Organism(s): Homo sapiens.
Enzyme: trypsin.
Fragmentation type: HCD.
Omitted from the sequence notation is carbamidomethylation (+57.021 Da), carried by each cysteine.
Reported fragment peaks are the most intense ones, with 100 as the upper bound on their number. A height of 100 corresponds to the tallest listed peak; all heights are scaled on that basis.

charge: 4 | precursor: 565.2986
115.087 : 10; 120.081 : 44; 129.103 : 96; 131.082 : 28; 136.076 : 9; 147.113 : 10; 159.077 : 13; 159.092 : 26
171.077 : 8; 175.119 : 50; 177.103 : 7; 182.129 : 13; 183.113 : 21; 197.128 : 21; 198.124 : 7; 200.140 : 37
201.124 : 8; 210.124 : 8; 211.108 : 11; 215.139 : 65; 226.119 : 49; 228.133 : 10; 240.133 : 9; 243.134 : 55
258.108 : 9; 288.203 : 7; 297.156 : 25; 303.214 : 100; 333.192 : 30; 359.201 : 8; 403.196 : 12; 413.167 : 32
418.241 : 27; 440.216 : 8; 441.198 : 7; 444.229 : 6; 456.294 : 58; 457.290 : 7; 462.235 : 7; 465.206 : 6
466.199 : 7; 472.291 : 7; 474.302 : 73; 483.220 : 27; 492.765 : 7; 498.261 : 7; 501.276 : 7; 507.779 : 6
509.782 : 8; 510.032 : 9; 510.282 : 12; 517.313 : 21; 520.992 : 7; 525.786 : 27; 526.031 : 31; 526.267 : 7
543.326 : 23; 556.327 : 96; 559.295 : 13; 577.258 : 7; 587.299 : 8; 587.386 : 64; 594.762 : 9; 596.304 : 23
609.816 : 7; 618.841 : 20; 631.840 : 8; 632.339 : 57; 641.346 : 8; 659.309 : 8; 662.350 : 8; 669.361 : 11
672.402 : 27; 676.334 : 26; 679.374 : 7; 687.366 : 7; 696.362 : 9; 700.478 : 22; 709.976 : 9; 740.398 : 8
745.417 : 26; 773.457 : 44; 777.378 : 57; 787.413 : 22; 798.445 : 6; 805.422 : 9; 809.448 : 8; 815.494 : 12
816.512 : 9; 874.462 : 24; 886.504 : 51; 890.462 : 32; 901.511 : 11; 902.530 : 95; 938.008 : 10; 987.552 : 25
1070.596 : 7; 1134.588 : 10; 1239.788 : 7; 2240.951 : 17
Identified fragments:
175.119  y1 +R
303.214  y2 +K
418.241  y3 +D
517.313  y4 +V
632.339  y5 +D
745.417  y6 +L
874.462  y7 +E
987.552  y8 +L
1134.588  y9 +M[Oxidation]
631.840  y10²⁺ +K
696.362  y11²⁺ +E
809.448  y13²⁺ +LL
938.008  y16²⁺ +AAD
159.077  b2 +AS
526.267  b6
687.366  y11-H2O²⁺
805.422  b15-NH3²⁺
131.082  a2
228.133  a3
258.108  internal AAD
297.156  internal PQA
483.220  internal PQAAD
596.304  internal PQAADL
Rank 1: ASPQAADLLEKM[Oxidation]LELDVDKR (prob. 99%)
Modified residues: oxidation on M12
Chemical formula: C96H164N26O34S
Theoretical neutral mass: 2257.1624 Da
Precursor error: +1.3 ppm
Cleavages seen: 15 of 19
Protein: Mitogen-activated protein kinase 13 (MAPK13, O15264)
Taxon: Homo sapiens
Neutral mass: 2257.165 Da
Order not shown by the fragments: A1-S2, P3-Q4